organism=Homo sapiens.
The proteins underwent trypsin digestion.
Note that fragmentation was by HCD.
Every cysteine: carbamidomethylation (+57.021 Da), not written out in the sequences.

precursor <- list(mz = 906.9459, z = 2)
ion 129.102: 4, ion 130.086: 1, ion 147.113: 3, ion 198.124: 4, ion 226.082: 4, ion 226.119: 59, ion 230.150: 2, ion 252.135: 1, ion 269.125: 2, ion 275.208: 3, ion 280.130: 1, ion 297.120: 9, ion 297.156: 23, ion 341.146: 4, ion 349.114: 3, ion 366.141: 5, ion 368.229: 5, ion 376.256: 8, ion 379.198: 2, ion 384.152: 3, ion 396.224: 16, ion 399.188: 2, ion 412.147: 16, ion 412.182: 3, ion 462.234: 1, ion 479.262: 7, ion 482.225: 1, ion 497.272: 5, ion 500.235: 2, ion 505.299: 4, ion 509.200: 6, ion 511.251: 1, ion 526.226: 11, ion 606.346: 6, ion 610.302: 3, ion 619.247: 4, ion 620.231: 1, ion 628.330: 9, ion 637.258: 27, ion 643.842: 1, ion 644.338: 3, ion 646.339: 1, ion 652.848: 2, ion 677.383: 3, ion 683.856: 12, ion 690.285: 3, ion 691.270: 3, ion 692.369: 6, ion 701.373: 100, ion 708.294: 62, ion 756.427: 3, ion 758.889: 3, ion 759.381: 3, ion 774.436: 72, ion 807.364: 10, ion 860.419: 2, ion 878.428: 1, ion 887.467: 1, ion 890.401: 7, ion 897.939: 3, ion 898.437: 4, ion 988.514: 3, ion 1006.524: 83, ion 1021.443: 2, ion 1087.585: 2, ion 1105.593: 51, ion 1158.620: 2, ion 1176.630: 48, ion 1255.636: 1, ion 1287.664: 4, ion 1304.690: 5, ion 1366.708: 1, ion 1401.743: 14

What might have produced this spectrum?
(-17.03)-QNADPQAVTMPATETKK
Posterior probability: 99%
Not ruled out: nothing close

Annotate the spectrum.
701.373,y13^2
1006.524,y9
774.436,y7
708.294,b7
226.119,internal PQ
1105.593,y10
1176.630,y11
637.258,b6
297.156,internal PQA
412.147,b4
396.224,internal PQAV
1401.743,y13
807.364,b8
297.120,b3
628.330,internal PATETK
376.256,y3
890.401,b9-18
509.200,b5
606.346,y5
692.369,y13-18^2
1304.690,y12
497.272,internal PQAVT
341.146,internal DPQ
505.299,y4
226.082,b2
619.247,b6-18
129.102,y1-18
898.437,prec-17^2
1287.664,y12-17
198.124,internal PQ-28
988.514,y9-18
758.889,y14^2
756.427,y7-18
147.113,y1
275.208,y2
644.338,y12-17^2
691.270,b7-17
690.285,b7-18
677.383,y6
384.152,a4
897.939,prec-18^2
412.182,internal ADPQ
1087.585,y10-18
500.235,internal PATET
269.125,a3
652.848,y12^2
1158.620,y11-18
230.150,internal TK
399.188,internal PATE
1021.443,b10-18
620.231,b6-17
130.086,y1-17
643.842,y12-18^2
887.467,y8-18

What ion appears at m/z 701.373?
You are looking at y13^2 at m/z 701.373, which corresponds to the last 13 residues (PQAVTMPATETKK), charge 2+.

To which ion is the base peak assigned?
At m/z 701.373 the ion is y13^2, which denotes the last 13 residues (PQAVTMPATETKK), charge 2+.